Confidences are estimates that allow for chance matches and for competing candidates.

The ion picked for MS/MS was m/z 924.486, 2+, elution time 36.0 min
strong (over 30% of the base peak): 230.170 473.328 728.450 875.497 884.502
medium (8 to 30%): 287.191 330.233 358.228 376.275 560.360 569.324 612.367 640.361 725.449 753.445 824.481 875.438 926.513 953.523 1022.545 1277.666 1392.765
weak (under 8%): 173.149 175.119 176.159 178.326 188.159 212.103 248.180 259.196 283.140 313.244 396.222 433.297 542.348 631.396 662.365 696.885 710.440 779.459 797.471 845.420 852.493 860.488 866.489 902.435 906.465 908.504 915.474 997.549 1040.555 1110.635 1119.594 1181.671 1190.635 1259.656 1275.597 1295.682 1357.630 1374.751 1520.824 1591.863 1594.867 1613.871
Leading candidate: (+229.16)-GAPNALAES(+79.97)PASPK(+229.16)
Probability correct: 99%
Modifications: a TMT 6/10/11-plex tag on the N-terminus, phosphorylation on S9 and a TMT 6/10/11-plex tag on K14
Formula: C72[13C]8H133N18[15N]2O27P
Theoretical neutral mass: 1846.9596 Da
Intensity explained: 78%
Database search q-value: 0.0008
Protein match: Nascent polypeptide-associated complex subunit alpha, muscle-specific form (Naca, P70670)
Residues: 1274-1287
Species: Mus musculus
Observed mass: 1846.957 Da
Residues whose order the peaks leave open: P3-N4
Matched peaks: y1 at 376.28, y2 at 473.33, y3 at 560.36, y4 at 631.40, y5 at 728.45, b1 at 287.19, b2 at 358.23, b4 at 569.32, b5 at 640.36, b6 at 753.45, b7 at 824.48, b8 at 953.52, y3-H2O at 542.35, y5-H2O at 710.44, y6-H3PO4 at 797.47, y7-H3PO4 at 926.51, y8-H3PO4 at 997.55, y9-H3PO4 at 1110.64, y10-H3PO4 at 1181.67, y12-H3PO4 at 1392.77, y12-H3PO4²⁺ at 696.89, b9-H3PO4 at 1022.55, b10-H3PO4 at 1119.59, b11-H3PO4 at 1190.64, b12-H3PO4 at 1277.67, b12-H2O at 1357.63, a1 at 259.20, a2 at 330.23, a5 at 612.37, a6 at 725.45, precursor-H3PO4²⁺ at 875.50, precursor-H2O²⁺ at 915.47, PN internal at 212.10, APN internal at 283.14, PNAL internal at 396.22, whole tag at 230.17

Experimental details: Species of origin: Mus musculus. Sample conditions: strain: C57BL/6J; material: quadriceps muscle; extract: TiO2 phosphopeptide enrichment (acetyl-lysine flow-through); sex: female; mixed groups: young, aged, aged + Corylin, pooled reference. Protease: trypsin. Acquisition instrument: Orbitrap Fusion Lumos.